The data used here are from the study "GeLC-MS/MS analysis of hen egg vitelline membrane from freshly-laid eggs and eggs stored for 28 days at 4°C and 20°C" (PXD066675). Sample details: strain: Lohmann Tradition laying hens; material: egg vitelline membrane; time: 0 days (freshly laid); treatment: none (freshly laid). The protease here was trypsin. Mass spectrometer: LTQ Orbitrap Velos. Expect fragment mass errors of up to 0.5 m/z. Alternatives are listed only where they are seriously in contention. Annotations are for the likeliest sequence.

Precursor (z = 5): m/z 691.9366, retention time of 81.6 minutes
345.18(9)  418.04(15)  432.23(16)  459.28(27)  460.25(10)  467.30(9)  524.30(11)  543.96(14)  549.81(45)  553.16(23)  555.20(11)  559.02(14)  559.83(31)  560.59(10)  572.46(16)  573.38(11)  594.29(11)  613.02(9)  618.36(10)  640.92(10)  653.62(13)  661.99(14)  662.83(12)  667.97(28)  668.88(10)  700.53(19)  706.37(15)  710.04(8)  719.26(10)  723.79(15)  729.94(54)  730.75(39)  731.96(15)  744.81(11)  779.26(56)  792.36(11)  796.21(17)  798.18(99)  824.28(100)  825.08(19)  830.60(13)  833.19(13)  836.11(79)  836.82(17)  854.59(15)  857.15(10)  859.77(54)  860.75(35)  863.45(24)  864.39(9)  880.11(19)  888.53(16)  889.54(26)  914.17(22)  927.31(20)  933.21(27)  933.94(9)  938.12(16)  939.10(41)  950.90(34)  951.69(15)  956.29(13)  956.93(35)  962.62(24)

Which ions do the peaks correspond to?
mz,ion
345.18,y3
418.04,b3-H2O
459.28,y4
460.25,y4 isotope
549.81,y15+++
572.46,y5
729.94,y20+++
824.28,y15++
836.11,y23+++
859.77,y24+++ or y8
888.53,y16++
938.12,y17++

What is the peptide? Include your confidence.
1) QFC[+57.0215]HSGYANGFALKVEPSQFGRDDTALNGIR: near certain, 99%

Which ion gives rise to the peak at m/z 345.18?
What appears at m/z 345.18 is y3, namely the last 3 residues (GIR), charge 1+.

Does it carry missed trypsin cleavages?
2; cleavage was missed after K14 and R22.

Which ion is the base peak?
The signal at m/z 824.28 is annotated y15++: the last 15 residues (PSQFGRDDTALNGIR), charge 2+.